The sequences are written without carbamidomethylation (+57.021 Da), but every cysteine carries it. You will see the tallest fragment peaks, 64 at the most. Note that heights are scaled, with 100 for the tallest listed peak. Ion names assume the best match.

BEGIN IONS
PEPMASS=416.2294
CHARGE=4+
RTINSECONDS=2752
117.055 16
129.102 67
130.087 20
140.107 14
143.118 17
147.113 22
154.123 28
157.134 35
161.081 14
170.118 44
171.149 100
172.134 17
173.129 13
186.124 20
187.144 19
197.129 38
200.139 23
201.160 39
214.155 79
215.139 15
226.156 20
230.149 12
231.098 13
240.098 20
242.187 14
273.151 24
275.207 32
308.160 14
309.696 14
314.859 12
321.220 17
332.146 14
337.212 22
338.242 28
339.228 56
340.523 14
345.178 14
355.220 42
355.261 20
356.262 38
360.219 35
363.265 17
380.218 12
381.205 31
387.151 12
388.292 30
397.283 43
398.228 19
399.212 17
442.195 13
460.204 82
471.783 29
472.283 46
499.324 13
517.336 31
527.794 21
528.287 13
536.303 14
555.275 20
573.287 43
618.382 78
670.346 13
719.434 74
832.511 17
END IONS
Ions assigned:
y1 +K 147.113
y2 +K 275.207
y3 +I 388.292
y4 +E 517.336
y5 +T 618.382
y5++ 309.696
y6 +T 719.434
y6++ 360.219
y7 +L 832.511
b2 +TK 230.149
b3 +D 345.178
b4 +D 460.204
b5 +L 573.287
y1-H2O 129.102
y1-NH3 130.087
y4-H2O 499.324
y8-H2O++ 471.783
y8-NH3++ 472.283
y9-H2O++ 536.303
b4-H2O 442.195
b5-H2O 555.275
TTE internal 332.146
Best candidate: TKDDLEQLTTEIKK (confident)
Modifications: none
Theoretical neutral mass: 1660.8883 Da
Error: +0.1 ppm
Bonds covered: 11 of 13
Protein: Syntaxin-3 (STX3, Q13277)
Protein positions: 73-86
Precursor neutral mass: 1660.888 Da
Order not fixed by the main ion series: T1-K2, E6-Q7

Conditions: Sample source (organism): Homo sapiens. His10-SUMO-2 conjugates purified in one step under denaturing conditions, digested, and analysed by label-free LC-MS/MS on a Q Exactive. The sample: strain: U2OS; extract: His10-SUMO-2 conjugate purification (denaturing). The digesting enzyme was trypsin. The fragmentation method was HCD.